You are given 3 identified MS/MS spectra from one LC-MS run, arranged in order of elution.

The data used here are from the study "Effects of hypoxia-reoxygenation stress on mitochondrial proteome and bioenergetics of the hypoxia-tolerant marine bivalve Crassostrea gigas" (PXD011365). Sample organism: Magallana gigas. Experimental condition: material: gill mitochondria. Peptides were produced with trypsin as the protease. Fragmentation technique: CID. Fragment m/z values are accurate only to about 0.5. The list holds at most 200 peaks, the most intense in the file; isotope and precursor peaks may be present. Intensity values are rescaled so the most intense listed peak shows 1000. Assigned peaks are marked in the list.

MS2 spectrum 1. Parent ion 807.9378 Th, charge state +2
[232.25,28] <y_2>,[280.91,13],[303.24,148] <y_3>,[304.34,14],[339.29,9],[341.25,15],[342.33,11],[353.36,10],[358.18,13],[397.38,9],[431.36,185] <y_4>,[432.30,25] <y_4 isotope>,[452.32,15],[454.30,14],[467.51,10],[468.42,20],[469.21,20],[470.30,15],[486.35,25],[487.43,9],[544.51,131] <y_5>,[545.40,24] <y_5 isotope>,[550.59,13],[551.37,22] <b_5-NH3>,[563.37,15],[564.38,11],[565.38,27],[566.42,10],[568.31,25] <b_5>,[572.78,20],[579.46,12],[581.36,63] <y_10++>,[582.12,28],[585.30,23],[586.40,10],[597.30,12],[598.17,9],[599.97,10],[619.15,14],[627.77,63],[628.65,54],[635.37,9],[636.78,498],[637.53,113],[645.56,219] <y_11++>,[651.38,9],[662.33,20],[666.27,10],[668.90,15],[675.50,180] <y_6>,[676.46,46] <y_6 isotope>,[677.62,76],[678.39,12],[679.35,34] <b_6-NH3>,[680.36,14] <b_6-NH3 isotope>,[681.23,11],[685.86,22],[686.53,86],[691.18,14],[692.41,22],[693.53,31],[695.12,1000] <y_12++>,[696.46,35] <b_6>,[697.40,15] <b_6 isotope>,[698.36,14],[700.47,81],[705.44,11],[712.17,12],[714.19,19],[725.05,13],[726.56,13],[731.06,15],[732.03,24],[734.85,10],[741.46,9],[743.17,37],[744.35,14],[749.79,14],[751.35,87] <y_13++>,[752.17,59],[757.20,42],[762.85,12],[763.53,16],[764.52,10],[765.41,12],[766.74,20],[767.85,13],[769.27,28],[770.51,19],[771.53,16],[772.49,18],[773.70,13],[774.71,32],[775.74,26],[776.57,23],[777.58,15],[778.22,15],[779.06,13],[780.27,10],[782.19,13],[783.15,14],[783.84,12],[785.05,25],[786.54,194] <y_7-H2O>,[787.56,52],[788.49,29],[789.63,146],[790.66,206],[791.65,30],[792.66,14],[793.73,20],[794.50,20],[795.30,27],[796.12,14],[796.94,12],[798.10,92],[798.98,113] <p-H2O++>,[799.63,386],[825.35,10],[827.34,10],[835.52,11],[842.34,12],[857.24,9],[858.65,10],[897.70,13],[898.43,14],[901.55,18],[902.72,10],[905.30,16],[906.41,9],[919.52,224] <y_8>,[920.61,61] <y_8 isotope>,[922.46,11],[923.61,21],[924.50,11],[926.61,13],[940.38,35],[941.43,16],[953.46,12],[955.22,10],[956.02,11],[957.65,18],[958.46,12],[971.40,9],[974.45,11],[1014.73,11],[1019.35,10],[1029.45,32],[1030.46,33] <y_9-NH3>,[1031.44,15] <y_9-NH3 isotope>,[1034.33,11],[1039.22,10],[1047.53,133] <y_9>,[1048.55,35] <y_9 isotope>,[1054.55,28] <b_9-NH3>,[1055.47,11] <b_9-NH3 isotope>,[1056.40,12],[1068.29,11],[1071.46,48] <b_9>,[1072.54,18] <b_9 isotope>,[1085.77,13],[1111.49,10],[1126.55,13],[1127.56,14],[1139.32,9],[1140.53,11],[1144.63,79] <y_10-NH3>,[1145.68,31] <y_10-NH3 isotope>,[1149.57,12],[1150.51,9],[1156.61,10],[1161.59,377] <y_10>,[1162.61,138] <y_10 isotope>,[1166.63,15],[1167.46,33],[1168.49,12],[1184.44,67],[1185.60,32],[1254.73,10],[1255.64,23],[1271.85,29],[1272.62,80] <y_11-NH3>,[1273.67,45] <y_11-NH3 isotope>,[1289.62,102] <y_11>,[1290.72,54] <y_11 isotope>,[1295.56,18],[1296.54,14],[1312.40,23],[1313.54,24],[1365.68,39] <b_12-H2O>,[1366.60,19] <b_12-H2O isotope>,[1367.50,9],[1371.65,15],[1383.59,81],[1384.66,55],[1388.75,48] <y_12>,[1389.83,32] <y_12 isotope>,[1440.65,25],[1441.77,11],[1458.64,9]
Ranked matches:
1. LLVQNQDEMLKAGR, secure
Precursor error: +3.2 ppm; Intensity explained: 49%; Backbone bonds with an ion: 11 of 13; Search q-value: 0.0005; Order taken from the database: D7-E8, G13-R14

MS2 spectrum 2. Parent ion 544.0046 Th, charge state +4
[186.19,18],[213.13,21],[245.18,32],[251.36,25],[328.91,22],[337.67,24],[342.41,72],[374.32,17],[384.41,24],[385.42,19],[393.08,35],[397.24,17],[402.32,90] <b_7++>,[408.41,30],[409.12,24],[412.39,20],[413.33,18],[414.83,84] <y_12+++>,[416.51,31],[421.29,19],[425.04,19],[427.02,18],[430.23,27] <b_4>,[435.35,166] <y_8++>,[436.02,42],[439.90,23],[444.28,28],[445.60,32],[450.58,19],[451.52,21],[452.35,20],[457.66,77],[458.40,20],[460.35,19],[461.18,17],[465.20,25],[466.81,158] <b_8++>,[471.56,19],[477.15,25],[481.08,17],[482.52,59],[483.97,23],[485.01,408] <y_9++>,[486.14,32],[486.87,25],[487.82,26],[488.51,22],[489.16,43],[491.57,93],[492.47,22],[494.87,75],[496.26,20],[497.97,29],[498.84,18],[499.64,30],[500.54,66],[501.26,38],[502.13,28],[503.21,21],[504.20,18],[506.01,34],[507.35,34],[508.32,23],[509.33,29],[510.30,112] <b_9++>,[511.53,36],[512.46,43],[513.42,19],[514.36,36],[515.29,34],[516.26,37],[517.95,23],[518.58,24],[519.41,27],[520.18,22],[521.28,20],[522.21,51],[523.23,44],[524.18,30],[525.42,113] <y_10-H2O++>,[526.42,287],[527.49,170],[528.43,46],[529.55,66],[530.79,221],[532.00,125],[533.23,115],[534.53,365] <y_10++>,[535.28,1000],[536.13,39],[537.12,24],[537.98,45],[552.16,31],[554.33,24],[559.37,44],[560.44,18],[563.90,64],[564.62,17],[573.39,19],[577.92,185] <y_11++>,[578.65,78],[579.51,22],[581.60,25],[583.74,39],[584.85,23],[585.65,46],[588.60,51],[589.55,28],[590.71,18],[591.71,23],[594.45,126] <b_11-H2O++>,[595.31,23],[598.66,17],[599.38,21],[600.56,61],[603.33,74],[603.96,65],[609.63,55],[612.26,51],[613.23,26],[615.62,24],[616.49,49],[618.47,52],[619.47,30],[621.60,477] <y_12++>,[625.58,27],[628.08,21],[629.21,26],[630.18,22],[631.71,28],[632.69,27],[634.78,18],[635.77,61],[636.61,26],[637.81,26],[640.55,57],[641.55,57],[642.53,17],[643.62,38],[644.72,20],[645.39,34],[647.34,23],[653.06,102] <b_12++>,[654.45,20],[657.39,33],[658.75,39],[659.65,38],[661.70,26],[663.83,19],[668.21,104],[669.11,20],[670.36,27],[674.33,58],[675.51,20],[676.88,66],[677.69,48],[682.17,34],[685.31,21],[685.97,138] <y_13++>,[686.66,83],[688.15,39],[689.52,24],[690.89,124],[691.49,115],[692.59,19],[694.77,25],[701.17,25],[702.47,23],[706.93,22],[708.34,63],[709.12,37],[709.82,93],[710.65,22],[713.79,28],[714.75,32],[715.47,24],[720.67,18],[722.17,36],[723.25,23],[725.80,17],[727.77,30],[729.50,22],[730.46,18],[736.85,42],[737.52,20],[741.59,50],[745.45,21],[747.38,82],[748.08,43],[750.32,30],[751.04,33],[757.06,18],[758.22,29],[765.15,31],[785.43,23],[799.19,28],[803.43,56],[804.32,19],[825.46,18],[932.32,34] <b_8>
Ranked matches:
1. GKDEEDEESSVVGEFKGGFK, secure
Precursor error: +1.6 ppm; Intensity explained: 24%; Backbone bonds with an ion: 7 of 19; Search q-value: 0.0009; Order taken from the database: G1-E4, E5-E7, G13-K20

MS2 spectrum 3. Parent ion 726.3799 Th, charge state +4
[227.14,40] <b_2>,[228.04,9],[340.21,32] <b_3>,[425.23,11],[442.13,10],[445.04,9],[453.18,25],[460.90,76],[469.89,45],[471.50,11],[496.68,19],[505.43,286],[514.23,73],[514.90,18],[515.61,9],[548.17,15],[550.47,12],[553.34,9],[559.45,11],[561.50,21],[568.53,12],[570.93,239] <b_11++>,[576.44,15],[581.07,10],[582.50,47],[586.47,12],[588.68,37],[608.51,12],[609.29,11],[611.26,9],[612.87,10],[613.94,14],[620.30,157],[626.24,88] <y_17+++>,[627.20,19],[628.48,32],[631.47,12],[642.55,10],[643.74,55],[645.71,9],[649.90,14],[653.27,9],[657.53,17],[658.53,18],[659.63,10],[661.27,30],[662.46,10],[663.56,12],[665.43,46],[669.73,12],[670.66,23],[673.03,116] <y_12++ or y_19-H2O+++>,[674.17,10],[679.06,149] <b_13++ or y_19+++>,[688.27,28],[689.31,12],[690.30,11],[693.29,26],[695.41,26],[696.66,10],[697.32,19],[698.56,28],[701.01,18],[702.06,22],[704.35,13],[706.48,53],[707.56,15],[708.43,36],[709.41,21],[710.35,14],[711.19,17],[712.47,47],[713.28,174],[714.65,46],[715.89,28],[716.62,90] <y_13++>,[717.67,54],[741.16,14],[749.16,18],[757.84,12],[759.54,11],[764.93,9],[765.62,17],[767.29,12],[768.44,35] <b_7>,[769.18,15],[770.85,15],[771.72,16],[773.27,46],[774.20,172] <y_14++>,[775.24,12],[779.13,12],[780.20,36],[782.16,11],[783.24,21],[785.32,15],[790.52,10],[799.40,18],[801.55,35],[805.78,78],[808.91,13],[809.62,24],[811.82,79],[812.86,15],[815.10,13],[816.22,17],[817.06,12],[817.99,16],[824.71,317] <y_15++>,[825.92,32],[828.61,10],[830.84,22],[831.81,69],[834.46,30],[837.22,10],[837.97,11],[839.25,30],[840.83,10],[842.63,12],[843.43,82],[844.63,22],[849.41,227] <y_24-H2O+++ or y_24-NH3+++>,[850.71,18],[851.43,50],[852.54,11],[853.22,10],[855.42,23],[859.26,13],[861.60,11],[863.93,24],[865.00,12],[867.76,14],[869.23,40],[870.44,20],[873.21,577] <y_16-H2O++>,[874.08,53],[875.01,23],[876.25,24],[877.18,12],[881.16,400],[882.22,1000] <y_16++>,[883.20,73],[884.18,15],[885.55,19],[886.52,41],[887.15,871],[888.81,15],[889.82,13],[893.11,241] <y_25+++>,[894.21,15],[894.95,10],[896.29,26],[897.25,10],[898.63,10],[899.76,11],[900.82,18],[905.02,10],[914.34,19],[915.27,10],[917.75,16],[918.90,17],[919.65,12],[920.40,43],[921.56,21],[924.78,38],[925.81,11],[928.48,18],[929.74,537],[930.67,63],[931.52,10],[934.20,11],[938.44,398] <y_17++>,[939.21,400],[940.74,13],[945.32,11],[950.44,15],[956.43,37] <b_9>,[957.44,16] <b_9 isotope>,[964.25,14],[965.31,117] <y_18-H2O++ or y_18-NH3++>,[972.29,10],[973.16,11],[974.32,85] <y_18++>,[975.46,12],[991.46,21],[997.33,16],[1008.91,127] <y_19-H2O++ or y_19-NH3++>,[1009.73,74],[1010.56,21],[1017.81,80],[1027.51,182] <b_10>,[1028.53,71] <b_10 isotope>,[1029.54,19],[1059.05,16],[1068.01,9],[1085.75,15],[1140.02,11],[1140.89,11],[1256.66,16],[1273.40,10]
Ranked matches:
1. ILLLDEATSALDTDSESVVQEALDKAR, secure
Precursor error: +3.0 ppm; Intensity explained: 40%; Backbone bonds with an ion: 9 of 26; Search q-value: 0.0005; Order taken from the database: L4-A7, T8-S9, S15-R27